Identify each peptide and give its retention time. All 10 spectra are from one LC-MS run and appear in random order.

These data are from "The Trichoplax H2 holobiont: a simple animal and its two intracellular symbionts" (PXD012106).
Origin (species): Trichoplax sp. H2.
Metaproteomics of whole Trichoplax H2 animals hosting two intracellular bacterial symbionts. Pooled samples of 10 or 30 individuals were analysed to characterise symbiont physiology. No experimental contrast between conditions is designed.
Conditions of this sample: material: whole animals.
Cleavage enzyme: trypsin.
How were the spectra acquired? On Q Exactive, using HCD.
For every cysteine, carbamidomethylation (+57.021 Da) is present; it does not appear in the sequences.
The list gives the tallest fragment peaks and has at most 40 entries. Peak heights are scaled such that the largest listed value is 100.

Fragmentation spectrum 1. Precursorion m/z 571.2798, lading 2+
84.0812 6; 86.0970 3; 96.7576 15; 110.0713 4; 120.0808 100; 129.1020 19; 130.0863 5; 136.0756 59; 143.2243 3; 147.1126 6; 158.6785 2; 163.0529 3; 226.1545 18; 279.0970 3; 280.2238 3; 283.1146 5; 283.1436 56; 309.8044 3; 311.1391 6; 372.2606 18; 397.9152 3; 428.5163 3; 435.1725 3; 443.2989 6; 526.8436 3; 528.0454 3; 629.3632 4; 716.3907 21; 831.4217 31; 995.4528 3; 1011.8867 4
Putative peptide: FYDSGEAPKK - 99%
Ion assignments:
84.0812 6 <immonium K-NH3>; 86.0970 3 <?>; 96.7576 15 <?>; 110.0713 4 <?>; 120.0808 100 <immonium F>; 129.1020 19 <y1-H2O>; 130.0863 5 <y1-NH3>; 136.0756 59 <immonium Y>; 143.2243 3 <?>; 147.1126 6 <y1>; 158.6785 2 <?>; 163.0529 3 <?>; 226.1545 18 <int(PK)>; 279.0970 3 <int(YD)>; 280.2238 3 <?>; 283.1146 5 <?>; 283.1436 56 <a2>; 309.8044 3 <?>; 311.1391 6 <b2>; 372.2606 18 <y3>; 397.9152 3 <?>; 428.5163 3 <?>; 435.1725 3 <?>; 443.2989 6 <y4>; 526.8436 3 <?>; 528.0454 3 <?>; 629.3632 4 <y6>; 716.3907 21 <y7>; 831.4217 31 <y8>; 995.4528 3 <b9>; 1011.8867 4 <?>
Elution time: 44.2 minutes

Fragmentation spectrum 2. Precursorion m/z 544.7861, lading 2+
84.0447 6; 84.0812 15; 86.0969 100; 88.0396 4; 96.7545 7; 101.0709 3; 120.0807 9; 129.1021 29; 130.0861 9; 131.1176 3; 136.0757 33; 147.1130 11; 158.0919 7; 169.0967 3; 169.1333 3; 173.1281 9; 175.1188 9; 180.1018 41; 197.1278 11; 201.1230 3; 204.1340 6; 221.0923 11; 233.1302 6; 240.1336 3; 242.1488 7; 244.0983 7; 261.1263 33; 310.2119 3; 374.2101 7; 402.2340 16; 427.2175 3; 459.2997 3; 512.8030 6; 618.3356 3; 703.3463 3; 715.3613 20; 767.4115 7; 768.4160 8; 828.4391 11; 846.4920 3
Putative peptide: IM[+15.9949]LPTDPTGK - 99%
Ion assignments:
84.0447 6 <?>; 84.0812 15 <immonium K-NH3>; 86.0969 100 <immonium L/I>; 88.0396 4 <immonium D>; 96.7545 7 <?>; 101.0709 3 <?>; 120.0807 9 <?>; 129.1021 29 <y1-H2O>; 130.0861 9 <y1-NH3>; 131.1176 3 <?>; 136.0757 33 <?>; 147.1130 11 <y1>; 158.0919 7 <?>; 169.0967 3 <?>; 169.1333 3 <?>; 173.1281 9 <?>; 175.1188 9 <?>; 180.1018 41 <?>; 197.1278 11 <b2-CH4SO>; 201.1230 3 <?>; 204.1340 6 <y2>; 221.0923 11 <?>; 233.1302 6 <a2>; 240.1336 3 <?>; 242.1488 7 <?>; 244.0983 7 <?>; 261.1263 33 <b2>; 310.2119 3 <b3-CH4SO>; 374.2101 7 <b3>; 402.2340 16 <y4>; 427.2175 3 <int(LPTD)>; 459.2997 3 <?>; 512.8030 6 <?>; 618.3356 3 <?>; 703.3463 3 <?>; 715.3613 20 <y7>; 767.4115 7 <?>; 768.4160 8 <?>; 828.4391 11 <y8>; 846.4920 3 <?>
Elution time: 139.0 minutes

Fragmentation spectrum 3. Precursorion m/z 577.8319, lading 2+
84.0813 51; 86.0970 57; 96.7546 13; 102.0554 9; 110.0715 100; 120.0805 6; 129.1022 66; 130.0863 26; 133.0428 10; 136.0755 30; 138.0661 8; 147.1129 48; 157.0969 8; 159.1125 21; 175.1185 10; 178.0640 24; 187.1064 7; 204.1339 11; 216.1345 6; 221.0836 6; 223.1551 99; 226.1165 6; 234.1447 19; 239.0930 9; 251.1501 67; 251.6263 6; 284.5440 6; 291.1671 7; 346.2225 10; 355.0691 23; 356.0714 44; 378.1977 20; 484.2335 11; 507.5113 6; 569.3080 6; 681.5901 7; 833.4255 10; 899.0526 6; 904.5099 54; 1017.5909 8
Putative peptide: HILTQLASSGK - 99%
Ion assignments:
84.0813 51 <immonium K-NH3>; 86.0970 57 <immonium L/I>; 96.7546 13 <?>; 102.0554 9 <?>; 110.0715 100 <immonium H>; 120.0805 6 <?>; 129.1022 66 <y1-H2O>; 130.0863 26 <y1-NH3>; 133.0428 10 <?>; 136.0755 30 <?>; 138.0661 8 <?>; 147.1129 48 <y1>; 157.0969 8 <?>; 159.1125 21 <?>; 175.1185 10 <?>; 178.0640 24 <?>; 187.1064 7 <y2-NH3>; 204.1339 11 <y2>; 216.1345 6 <?>; 221.0836 6 <?>; 223.1551 99 <a2>; 226.1165 6 <?>; 234.1447 19 <?>; 239.0930 9 <?>; 251.1501 67 <b2>; 251.6263 6 <?>; 284.5440 6 <?>; 291.1671 7 <y3>; 346.2225 10 <b3-H2O>; 355.0691 23 <?>; 356.0714 44 <?>; 378.1977 20 <y4>; 484.2335 11 <?>; 507.5113 6 <?>; 569.3080 6 <?>; 681.5901 7 <?>; 833.4255 10 <?>; 899.0526 6 <?>; 904.5099 54 <y9>; 1017.5909 8 <y10>
Elution time: 92.2 minutes

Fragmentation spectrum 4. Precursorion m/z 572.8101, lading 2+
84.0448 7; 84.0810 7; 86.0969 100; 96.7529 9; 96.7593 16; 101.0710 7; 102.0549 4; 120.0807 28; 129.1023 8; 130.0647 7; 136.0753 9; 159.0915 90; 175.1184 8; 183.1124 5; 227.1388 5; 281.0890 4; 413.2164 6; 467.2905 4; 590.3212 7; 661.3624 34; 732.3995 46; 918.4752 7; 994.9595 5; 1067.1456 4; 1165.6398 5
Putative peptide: [+42.0106]-ALWAASQSLR - 99%
Ion assignments:
84.0448 7 <immonium Q-NH3>; 84.0810 7 <?>; 86.0969 100 <immonium L/I>; 96.7529 9 <?>; 96.7593 16 <?>; 101.0710 7 <immonium Q>; 102.0549 4 <?>; 120.0807 28 <?>; 129.1023 8 <?>; 130.0647 7 <?>; 136.0753 9 <?>; 159.0915 90 <immonium W>; 175.1184 8 <y1>; 183.1124 5 <?>; 227.1388 5 <b2>; 281.0890 4 <?>; 413.2164 6 <b3>; 467.2905 4 <?>; 590.3212 7 <y5>; 661.3624 34 <y6>; 732.3995 46 <y7>; 918.4752 7 <y8>; 994.9595 5 <?>; 1067.1456 4 <?>; 1165.6398 5 <?>
Elution time: 289.5 minutes

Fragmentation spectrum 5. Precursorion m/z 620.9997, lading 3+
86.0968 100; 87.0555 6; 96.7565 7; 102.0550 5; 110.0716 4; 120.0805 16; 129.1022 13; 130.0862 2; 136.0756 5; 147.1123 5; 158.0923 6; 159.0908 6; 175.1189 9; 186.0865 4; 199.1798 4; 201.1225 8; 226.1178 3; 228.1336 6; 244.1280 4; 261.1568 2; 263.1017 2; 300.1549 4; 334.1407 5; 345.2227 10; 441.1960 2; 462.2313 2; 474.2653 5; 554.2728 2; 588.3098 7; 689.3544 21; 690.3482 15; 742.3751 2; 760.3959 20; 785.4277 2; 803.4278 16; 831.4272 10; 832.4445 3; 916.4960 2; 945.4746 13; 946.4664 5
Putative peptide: DKFADLLINAATNEGLR - 99%
Ion assignments:
86.0968 100 <immonium L/I>; 87.0555 6 <immonium N>; 96.7565 7 <?>; 102.0550 5 <immonium E>; 110.0716 4 <?>; 120.0805 16 <immonium F>; 129.1022 13 <?>; 130.0862 2 <?>; 136.0756 5 <?>; 147.1123 5 <?>; 158.0923 6 <y1-NH3>; 159.0908 6 <?>; 175.1189 9 <y1>; 186.0865 4 <int(NA)>; 199.1798 4 <?>; 201.1225 8 <?>; 226.1178 3 <b2-H2O>; 228.1336 6 <int(IN)>; 244.1280 4 <b2>; 261.1568 2 <?>; 263.1017 2 <?>; 300.1549 4 <int(ADL)>; 334.1407 5 <int(FAD)>; 345.2227 10 <y3>; 441.1960 2 <?>; 462.2313 2 <b4>; 474.2653 5 <y4>; 554.2728 2 <?>; 588.3098 7 <y5>; 689.3544 21 <y6>; 690.3482 15 <b6>; 742.3751 2 <y7-H2O>; 760.3959 20 <y7>; 785.4277 2 <b7-H2O>; 803.4278 16 <b7>; 831.4272 10 <y8>; 832.4445 3 <?>; 916.4960 2 <b8>; 945.4746 13 <y9>; 946.4664 5 <?>
Elution time: 385.5 minutes

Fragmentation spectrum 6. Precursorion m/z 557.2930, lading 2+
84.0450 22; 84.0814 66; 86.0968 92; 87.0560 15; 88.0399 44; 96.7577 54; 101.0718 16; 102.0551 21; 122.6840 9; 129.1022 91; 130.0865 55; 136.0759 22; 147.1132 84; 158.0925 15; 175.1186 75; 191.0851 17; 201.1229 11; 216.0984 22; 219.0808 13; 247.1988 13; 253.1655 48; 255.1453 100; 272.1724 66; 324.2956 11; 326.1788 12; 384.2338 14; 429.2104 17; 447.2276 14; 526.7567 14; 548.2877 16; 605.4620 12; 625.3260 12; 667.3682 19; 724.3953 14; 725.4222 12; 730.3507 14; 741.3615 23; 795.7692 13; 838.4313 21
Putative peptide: IRNPWGNEK - 99%
Ion assignments:
84.0450 22 <immonium E-H2O>; 84.0814 66 <immonium K-NH3>; 86.0968 92 <immonium L/I>; 87.0560 15 <immonium N>; 88.0399 44 <?>; 96.7577 54 <?>; 101.0718 16 <?>; 102.0551 21 <immonium E>; 122.6840 9 <?>; 129.1022 91 <y1-H2O>; 130.0865 55 <y1-NH3>; 136.0759 22 <?>; 147.1132 84 <y1>; 158.0925 15 <?>; 175.1186 75 <?>; 191.0851 17 <?>; 201.1229 11 <?>; 216.0984 22 <?>; 219.0808 13 <?>; 247.1988 13 <?>; 253.1655 48 <b2-NH3>; 255.1453 100 <?>; 272.1724 66 <?>; 324.2956 11 <?>; 326.1788 12 <?>; 384.2338 14 <b3>; 429.2104 17 <y4-H2O>; 447.2276 14 <y4>; 526.7567 14 <?>; 548.2877 16 <precursor-H2O²⁺>; 605.4620 12 <?>; 625.3260 12 <?>; 667.3682 19 <b5>; 724.3953 14 <b6>; 725.4222 12 <?>; 730.3507 14 <y6>; 741.3615 23 <?>; 795.7692 13 <?>; 838.4313 21 <b7>
Elution time: 62.4 minutes

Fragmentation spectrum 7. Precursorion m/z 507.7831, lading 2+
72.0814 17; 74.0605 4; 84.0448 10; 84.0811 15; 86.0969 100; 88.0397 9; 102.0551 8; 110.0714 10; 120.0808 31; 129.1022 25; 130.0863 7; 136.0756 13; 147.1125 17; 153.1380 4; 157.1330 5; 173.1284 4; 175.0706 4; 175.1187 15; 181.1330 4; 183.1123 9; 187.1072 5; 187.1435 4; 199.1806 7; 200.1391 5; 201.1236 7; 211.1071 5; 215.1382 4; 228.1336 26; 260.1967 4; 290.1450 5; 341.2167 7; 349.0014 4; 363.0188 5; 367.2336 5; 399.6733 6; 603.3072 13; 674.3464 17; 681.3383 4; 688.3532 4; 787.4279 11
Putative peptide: LNLAAIEDR - 99%
Ion assignments:
72.0814 17 <?>; 74.0605 4 <?>; 84.0448 10 <immonium E-H2O>; 84.0811 15 <?>; 86.0969 100 <immonium L/I>; 88.0397 9 <immonium D>; 102.0551 8 <immonium E>; 110.0714 10 <?>; 120.0808 31 <?>; 129.1022 25 <?>; 130.0863 7 <?>; 136.0756 13 <?>; 147.1125 17 <?>; 153.1380 4 <?>; 157.1330 5 <?>; 173.1284 4 <?>; 175.0706 4 <?>; 175.1187 15 <y1>; 181.1330 4 <?>; 183.1123 9 <?>; 187.1072 5 <?>; 187.1435 4 <?>; 199.1806 7 <?>; 200.1391 5 <a2>; 201.1236 7 <?>; 211.1071 5 <b2-NH3>; 215.1382 4 <?>; 228.1336 26 <b2>; 260.1967 4 <?>; 290.1450 5 <y2>; 341.2167 7 <b3>; 349.0014 4 <?>; 363.0188 5 <?>; 367.2336 5 <?>; 399.6733 6 <?>; 603.3072 13 <y5>; 674.3464 17 <y6>; 681.3383 4 <?>; 688.3532 4 <?>; 787.4279 11 <y7>
Elution time: 161.1 minutes

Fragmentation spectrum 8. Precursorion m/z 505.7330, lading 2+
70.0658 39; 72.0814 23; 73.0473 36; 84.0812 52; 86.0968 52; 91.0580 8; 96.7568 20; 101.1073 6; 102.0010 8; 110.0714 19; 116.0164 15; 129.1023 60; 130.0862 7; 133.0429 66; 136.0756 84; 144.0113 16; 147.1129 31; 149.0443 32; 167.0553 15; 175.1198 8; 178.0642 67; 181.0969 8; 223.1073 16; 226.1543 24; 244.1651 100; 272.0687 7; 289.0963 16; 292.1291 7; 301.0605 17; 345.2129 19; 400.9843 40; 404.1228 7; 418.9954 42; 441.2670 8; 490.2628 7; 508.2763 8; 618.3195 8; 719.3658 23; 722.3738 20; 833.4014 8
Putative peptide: CQDVYTPK - 99%
Ion assignments:
70.0658 39 <immonium P>; 72.0814 23 <immonium V>; 73.0473 36 <?>; 84.0812 52 <immonium K-NH3>; 86.0968 52 <?>; 91.0580 8 <?>; 96.7568 20 <?>; 101.1073 6 <immonium K>; 102.0010 8 <?>; 110.0714 19 <?>; 116.0164 15 <?>; 129.1023 60 <y1-H2O>; 130.0862 7 <y1-NH3>; 133.0429 66 <a1>; 136.0756 84 <immonium Y>; 144.0113 16 <?>; 147.1129 31 <y1>; 149.0443 32 <?>; 167.0553 15 <?>; 175.1198 8 <?>; 178.0642 67 <?>; 181.0969 8 <?>; 223.1073 16 <?>; 226.1543 24 <y2-H2O>; 244.1651 100 <y2>; 272.0687 7 <b2-NH3>; 289.0963 16 <b2>; 292.1291 7 <?>; 301.0605 17 <?>; 345.2129 19 <y3>; 400.9843 40 <?>; 404.1228 7 <b3>; 418.9954 42 <?>; 441.2670 8 <?>; 490.2628 7 <y4-H2O>; 508.2763 8 <y4>; 618.3195 8 <?>; 719.3658 23 <?>; 722.3738 20 <y6>; 833.4014 8 <y7-NH3>
Elution time: 53.7 minutes

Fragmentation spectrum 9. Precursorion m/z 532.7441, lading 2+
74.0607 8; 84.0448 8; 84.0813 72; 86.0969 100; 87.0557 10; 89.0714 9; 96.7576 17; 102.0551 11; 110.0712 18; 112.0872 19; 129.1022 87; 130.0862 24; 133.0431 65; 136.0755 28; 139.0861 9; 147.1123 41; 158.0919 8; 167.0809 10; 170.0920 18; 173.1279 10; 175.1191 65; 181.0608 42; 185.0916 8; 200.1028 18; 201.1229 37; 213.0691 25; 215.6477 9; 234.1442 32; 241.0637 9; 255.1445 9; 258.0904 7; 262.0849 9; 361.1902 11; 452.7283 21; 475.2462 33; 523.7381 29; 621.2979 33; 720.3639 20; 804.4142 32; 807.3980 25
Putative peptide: CPSVCNLSK - 90%
Ion assignments:
74.0607 8 <?>; 84.0448 8 <?>; 84.0813 72 <immonium K-NH3>; 86.0969 100 <immonium L/I>; 87.0557 10 <immonium N>; 89.0714 9 <?>; 96.7576 17 <?>; 102.0551 11 <?>; 110.0712 18 <?>; 112.0872 19 <?>; 129.1022 87 <y1-H2O>; 130.0862 24 <y1-NH3>; 133.0431 65 <a1>; 136.0755 28 <?>; 139.0861 9 <?>; 147.1123 41 <y1>; 158.0919 8 <?>; 167.0809 10 <?>; 170.0920 18 <?>; 173.1279 10 <?>; 175.1191 65 <?>; 181.0608 42 <?>; 185.0916 8 <?>; 200.1028 18 <?>; 201.1229 37 <?>; 213.0691 25 <?>; 215.6477 9 <?>; 234.1442 32 <y2>; 241.0637 9 <?>; 255.1445 9 <?>; 258.0904 7 <b2>; 262.0849 9 <?>; 361.1902 11 <?>; 452.7283 21 <y8²⁺>; 475.2462 33 <?>; 523.7381 29 <precursor-H2O²⁺>; 621.2979 33 <y5>; 720.3639 20 <y6>; 804.4142 32 <?>; 807.3980 25 <y7>
Elution time: 63.4 minutes

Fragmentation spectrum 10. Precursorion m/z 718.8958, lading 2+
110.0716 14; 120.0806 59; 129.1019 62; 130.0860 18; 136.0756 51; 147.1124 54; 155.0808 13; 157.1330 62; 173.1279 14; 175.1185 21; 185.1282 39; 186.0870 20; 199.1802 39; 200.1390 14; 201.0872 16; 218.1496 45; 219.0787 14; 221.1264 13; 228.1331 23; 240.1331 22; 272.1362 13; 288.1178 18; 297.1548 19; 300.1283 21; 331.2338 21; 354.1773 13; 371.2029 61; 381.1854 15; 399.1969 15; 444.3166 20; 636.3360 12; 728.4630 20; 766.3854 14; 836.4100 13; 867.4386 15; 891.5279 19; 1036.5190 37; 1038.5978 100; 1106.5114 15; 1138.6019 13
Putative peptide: GGAGGVFYNVAIIAK - 99%
Ion assignments:
110.0716 14 <?>; 120.0806 59 <immonium F>; 129.1019 62 <y1-H2O>; 130.0860 18 <y1-NH3>; 136.0756 51 <immonium Y>; 147.1124 54 <y1>; 155.0808 13 <?>; 157.1330 62 <int(AI-CO)>; 173.1279 14 <?>; 175.1185 21 <?>; 185.1282 39 <int(AI)>; 186.0870 20 <b3>; 199.1802 39 <?>; 200.1390 14 <y2-H2O>; 201.0872 16 <?>; 218.1496 45 <y2>; 219.0787 14 <?>; 221.1264 13 <?>; 228.1331 23 <?>; 240.1331 22 <?>; 272.1362 13 <a5>; 288.1178 18 <?>; 297.1548 19 <?>; 300.1283 21 <b5>; 331.2338 21 <y3>; 354.1773 13 <?>; 371.2029 61 <a6>; 381.1854 15 <b6-H2O>; 399.1969 15 <b6>; 444.3166 20 <y4>; 636.3360 12 <?>; 728.4630 20 <y7>; 766.3854 14 <?>; 836.4100 13 <?>; 867.4386 15 <?>; 891.5279 19 <y8>; 1036.5190 37 <?>; 1038.5978 100 <y9>; 1106.5114 15 <?>; 1138.6019 13 <?>
Elution time: 247.1 minutes